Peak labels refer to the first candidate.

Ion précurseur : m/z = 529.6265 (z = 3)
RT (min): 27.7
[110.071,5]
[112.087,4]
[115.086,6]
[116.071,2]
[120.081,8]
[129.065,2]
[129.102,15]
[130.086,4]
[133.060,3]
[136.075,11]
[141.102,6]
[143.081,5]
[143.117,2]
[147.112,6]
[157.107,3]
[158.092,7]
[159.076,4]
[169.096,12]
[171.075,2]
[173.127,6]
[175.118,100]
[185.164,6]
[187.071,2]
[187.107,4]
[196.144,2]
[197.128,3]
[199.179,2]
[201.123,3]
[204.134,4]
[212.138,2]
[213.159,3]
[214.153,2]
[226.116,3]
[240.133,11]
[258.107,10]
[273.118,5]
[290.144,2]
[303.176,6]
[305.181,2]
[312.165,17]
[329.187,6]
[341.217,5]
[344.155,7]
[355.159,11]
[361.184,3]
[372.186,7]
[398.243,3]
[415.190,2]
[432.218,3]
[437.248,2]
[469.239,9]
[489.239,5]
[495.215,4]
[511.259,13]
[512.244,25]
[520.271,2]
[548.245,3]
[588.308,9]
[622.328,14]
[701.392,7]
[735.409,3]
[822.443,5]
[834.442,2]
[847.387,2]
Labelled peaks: 112.09 is imm. R-NH3 | 136.08 is imm. Y | 157.11 is y1-H2O | 158.09 is y1-NH3 | 175.12 is y1 | 226.12 is b2-NH3 | 437.25 is b4 | 622.33 is y5 | 735.41 is y6 | 822.44 is y7 | 834.44 is b9-H2O
Top hit: NKPPVASASIGQVYR, probability 90%
Calculated monoisotopic mass: 1585.8576 Da
Precursor error: +0.0 ppm
Matched intensity: 34%
Backbone bonds with an ion: 5 of 14
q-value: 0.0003
Taxon: Phaeodactylum tricornutum
Neutral mass: 1585.858 Da
Residues whose order the peaks leave open: N1-P4, V5-A8, G11-Y14

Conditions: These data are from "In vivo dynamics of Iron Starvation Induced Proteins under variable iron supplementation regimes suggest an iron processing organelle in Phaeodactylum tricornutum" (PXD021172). Species: Phaeodactylum tricornutum. The sample: material: cells. The enzyme used for digestion was trypsin. The experiment used Q Exactive Plus as its mass spectrometer.